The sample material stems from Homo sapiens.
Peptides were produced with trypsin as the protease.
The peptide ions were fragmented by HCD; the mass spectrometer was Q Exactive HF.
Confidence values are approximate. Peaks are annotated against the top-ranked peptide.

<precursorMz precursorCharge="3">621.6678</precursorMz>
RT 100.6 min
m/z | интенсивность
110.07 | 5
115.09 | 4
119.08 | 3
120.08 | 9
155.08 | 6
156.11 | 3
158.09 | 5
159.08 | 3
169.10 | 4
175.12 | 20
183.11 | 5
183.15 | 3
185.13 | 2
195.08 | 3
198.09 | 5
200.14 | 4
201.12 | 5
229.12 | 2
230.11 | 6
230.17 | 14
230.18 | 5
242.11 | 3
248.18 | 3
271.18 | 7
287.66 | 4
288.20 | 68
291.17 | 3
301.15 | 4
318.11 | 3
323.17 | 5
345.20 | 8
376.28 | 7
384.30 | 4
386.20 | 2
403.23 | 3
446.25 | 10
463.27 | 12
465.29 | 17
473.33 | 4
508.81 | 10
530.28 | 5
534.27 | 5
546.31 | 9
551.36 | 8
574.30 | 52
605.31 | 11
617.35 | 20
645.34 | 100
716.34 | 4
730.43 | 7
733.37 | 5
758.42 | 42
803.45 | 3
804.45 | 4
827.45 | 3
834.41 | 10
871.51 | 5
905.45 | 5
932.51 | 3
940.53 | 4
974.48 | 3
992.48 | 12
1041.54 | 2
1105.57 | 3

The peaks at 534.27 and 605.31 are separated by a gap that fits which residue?
The gap comes to 71.04. The residue that fits is alanine (A), residue mass 71.04.

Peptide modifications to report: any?
Yes. Mods: a TMT 6/10/11-plex tag on the N-terminus.

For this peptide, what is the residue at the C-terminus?
Arginine, written R.

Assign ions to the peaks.
y1-NH3 (158.09), int. SA (159.08), y1 (175.12), int. LS-H2O (183.11), int. AL (185.13), int. LS (201.12), int. DL (229.12), int. TQ (230.11), intact tag (230.17), y2-NH3 (271.18), y2 (288.20), int. TQA (301.15), int. AMD (318.11), b1 (345.20), y3-NH3 (386.20), y3 (403.23), b2 (446.25), y4 (534.27), a3 (546.31), b3 (574.30), y5 (605.31), a4 (617.35), b4 (645.34), y6-NH3 (716.34), a5 (730.43), y6 (733.37), b5 (758.42), y7 (834.41), b6 (871.51), y8 (905.45), b7-H2O (940.53), y9-H2O (974.48), y9 (992.48), y10 (1105.57)

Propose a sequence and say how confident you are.
[TMT6plex]-DTQALLSATQAMDLR
Confidence: 99%
Other contenders: none